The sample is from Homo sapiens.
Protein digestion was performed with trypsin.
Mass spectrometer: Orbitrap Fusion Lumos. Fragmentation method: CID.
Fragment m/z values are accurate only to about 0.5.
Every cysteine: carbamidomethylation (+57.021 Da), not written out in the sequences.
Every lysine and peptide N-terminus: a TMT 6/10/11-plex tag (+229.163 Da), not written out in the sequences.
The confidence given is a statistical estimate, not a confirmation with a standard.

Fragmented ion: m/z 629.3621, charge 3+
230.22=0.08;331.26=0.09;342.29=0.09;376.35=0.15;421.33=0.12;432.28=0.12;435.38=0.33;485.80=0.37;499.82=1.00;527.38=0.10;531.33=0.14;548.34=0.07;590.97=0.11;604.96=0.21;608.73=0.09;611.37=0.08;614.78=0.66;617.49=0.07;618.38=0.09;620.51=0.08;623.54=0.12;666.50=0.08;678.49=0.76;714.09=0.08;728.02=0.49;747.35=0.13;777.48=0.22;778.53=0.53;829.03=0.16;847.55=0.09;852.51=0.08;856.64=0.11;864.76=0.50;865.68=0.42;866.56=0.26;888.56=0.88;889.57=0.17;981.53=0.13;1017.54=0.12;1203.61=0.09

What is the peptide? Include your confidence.
1. TPVRGEEPIFVVTGR, 0.99

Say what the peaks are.
b1 (331.26), b4++ (342.29), y4 (432.28), b6++ (435.38), b7++ (499.82), b3 (527.38), y5 (531.33), b8++ (548.34), b9++ (604.96), parent-H2O+++ (623.54), b4-NH3 (666.50), y6 or b10++ (678.49), b11++ (728.02), b12++ (777.48), y14++ (778.53), b14-H2O++ (847.55), b6-NH3 (852.51), b14++ (856.64), y8 (888.56), y8 iso1 (889.57), b7-NH3 (981.53), y9 (1017.54), y11 (1203.61)

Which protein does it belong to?
RNA-binding E3 ubiquitin-protein ligase MEX3C (MEX3C, Q5U5Q3), residues 268 to 282.

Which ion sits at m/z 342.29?
m/z 342.29, ion b4++, the first 4 residues (TPVR), charge 2+.

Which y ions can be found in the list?
y4, y5, y8, y9, y11 and y14.